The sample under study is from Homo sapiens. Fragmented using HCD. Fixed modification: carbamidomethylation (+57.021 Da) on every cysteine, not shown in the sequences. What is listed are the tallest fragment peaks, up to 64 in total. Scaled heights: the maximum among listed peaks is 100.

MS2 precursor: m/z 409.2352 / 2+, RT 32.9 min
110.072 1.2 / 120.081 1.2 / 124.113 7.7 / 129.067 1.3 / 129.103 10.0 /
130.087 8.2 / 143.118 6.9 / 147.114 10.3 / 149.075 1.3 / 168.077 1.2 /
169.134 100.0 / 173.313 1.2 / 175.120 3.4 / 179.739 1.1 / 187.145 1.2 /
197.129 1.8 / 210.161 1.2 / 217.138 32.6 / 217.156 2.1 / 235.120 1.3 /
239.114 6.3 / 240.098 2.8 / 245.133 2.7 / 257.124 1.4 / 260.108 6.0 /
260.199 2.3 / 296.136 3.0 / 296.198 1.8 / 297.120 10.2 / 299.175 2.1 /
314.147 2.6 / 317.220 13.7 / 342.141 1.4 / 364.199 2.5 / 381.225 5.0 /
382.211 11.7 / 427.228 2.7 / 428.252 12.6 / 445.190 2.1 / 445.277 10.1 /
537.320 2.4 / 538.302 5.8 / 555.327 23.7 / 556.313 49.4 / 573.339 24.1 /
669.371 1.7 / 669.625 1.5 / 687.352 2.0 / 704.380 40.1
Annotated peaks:
147.114,y1
260.199,y2
317.220,y3
445.277,y4
573.339,y5
704.380,y6
245.133,b2
129.103,y1-H2O
130.087,y1-NH3
428.252,y4-NH3
556.313,y5-NH3
687.352,y6-NH3
217.138,a2
257.124,internal-QQ
260.108,internal-MQ
299.175,internal-QGI
314.147,internal-QQG
445.190,internal-MQQG
Matches:
#1 LMQQGIK (very strong, 99%)
Intensity explained: 52%
Cleavages seen: 6 of 6
Protein match: Fermitin family homolog 3 (FERMT3, Q86UX7)
Location: 236-242
Observed mass: 816.456 Da
Order not shown by the fragments: none